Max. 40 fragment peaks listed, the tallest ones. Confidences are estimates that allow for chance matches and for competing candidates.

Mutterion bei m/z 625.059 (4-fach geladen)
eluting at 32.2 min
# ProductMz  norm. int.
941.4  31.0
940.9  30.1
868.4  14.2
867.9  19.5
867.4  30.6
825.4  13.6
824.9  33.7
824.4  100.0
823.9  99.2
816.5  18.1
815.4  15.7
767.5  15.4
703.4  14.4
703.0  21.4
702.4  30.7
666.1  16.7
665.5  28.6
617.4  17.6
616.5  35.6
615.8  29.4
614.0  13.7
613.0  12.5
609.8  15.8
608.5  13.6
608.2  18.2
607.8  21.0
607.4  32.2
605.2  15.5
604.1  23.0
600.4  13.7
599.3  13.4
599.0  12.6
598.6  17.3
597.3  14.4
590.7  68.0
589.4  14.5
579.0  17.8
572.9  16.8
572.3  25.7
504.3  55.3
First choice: [Carbamidomethyl]-VSGQGLHEGHTFEPAEFIIDTR (unlikely, 15%); else VSGQGLH[Carbamidomethyl]EGHTFEPAEFIIDTR (unlikely, 5%); else VSGQGLHEGH[Carbamidomethyl]TFEPAEFIIDTR (unlikely, 5%); else another sequence or form (likely, 75%)
Measured neutral mass: 2496.207 Da
Fragment matches for the leading candidate:
- y4, 504.3
- b14++, 767.5
- b16++, 867.4
- b17++, 941.4

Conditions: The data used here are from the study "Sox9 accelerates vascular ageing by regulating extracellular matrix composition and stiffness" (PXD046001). Material from Homo sapiens was analysed. The study asks how Sox9 and cellular senescence shape the composition of the extracellular matrix made by human vascular smooth muscle cells. Decellularized matrix from young primary cells (control or Sox9 overexpression) and from replicatively senescent cells was analysed by label-free proteomics, with two donor isolates per group. Sample conditions: strain: primary aortic vascular smooth muscle cells; material: decellularized extracellular matrix; genotype: control; cell state: replicatively senescent (late passage). Proteolysis: trypsin. Spectra were acquired on Orbitrap Fusion Lumos. MS2 resolution: low (0.5 m/z tolerance).